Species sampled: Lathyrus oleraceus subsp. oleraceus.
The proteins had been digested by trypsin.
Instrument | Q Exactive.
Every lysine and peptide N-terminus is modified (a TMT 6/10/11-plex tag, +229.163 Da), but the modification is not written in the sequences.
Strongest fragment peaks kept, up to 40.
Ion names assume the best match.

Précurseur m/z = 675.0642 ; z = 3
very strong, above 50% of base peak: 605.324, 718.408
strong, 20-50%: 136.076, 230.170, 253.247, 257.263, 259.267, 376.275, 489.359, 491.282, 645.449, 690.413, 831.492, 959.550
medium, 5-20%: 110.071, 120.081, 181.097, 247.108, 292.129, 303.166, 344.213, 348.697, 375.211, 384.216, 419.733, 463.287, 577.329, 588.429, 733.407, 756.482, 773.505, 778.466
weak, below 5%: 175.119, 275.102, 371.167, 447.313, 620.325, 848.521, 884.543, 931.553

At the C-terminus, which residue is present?
Lysine, i.e. K.

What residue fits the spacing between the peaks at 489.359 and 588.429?
Between the peaks lies a gap of 99.070, matching valine (V), for which the residue mass is 99.068.

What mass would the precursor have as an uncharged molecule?
The m/z less the proton mass (1.00728), all multiplied by 3, is 2022.171 Da.

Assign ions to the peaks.
ion	m/z
y_1	376.275
y_2	489.359
y_3	588.429
y_4	645.449
y_5	773.505
b_1	344.213
b_2	491.282
b_3	605.324
b_4	718.408
b_5	831.492
b_6	959.550
y_5-NH3	756.482
y_6-NH3	884.543
a_2	463.287
a_3	577.329
a_4	690.413
a_6	931.553
internal QY	292.129
immonium F	120.081
immonium Y	136.076
cleaved tag	230.170

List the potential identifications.
NFNIIQYQQGVLK
Match confidence: 99%